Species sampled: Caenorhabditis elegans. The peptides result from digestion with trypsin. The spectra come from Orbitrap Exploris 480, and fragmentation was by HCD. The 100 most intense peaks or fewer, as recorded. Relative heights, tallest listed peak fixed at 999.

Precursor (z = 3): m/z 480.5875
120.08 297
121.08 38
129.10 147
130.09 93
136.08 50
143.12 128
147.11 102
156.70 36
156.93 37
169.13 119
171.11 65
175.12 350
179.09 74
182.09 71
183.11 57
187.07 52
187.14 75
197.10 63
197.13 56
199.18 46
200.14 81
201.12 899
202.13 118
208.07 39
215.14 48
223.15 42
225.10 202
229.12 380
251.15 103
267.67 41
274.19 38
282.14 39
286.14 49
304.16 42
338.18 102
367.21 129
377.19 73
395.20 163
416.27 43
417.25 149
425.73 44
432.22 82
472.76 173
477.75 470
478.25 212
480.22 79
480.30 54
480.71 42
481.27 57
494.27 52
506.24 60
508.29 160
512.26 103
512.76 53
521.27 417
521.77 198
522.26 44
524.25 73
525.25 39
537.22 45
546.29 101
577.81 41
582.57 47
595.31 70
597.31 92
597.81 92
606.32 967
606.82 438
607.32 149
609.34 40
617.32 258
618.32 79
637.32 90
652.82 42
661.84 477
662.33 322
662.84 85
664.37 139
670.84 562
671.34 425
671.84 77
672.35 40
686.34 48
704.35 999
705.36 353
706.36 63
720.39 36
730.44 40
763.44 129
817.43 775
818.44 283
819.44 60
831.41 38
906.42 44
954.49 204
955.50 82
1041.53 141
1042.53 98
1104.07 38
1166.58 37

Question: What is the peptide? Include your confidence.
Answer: VEGLSHLSAEIER (firm, 99%)

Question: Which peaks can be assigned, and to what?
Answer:
* 175.12 = y1
* 304.16 = y2
* 417.25 = y3
* 546.29 = y4
* 617.32 = y5
* 704.35 = y6
* 817.43 = y7
* 954.49 = y8
* 477.75 = y8^2
* 1041.53 = y9
* 521.27 = y9^2
* 577.81 = y10^2
* 606.32 = y11^2
* 670.84 = y12^2
* 229.12 = b2
* 286.14 = b3
* 512.26 = b10^2
* 686.34 = y6-H2O
* 597.31 = y11-H2O^2
* 661.84 = y12-H2O^2
* 201.12 = a2
* 143.12 = int(GL-CO)
* 171.11 = int(GL)
* 187.07 = int(EG)
* 197.10 = int(SH-CO)
* 223.15 = int(HL-CO)
* 225.10 = int(SH)
* 251.15 = int(HL)
* 338.18 = int(LSH)
* 395.20 = int(GLSH)
* 202.13 = a2 isotope
* 478.25 = y8^2 isotope
* 512.76 = b10^2 isotope
* 521.77 = y9^2 isotope
* 597.81 = y11-H2O^2 isotope
* 606.82 = y11^2 isotope
* 607.32 = y11^2 2nd isotope
* 618.32 = y5 isotope
* 662.33 = y12-H2O^2 isotope
* 662.84 = y12-H2O^2 2nd isotope
* 671.34 = y12^2 isotope
* 671.84 = y12^2 2nd isotope
* 705.36 = y6 isotope
* 818.44 = y7 isotope
* 819.44 = y7 2nd isotope
* 1042.53 = y9 isotope

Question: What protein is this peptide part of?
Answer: Exocyst complex component 4 (sec-8, Q9XWS2), residues 180 to 192.

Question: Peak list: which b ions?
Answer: b2, b3 and b10.

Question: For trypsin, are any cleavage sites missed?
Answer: None.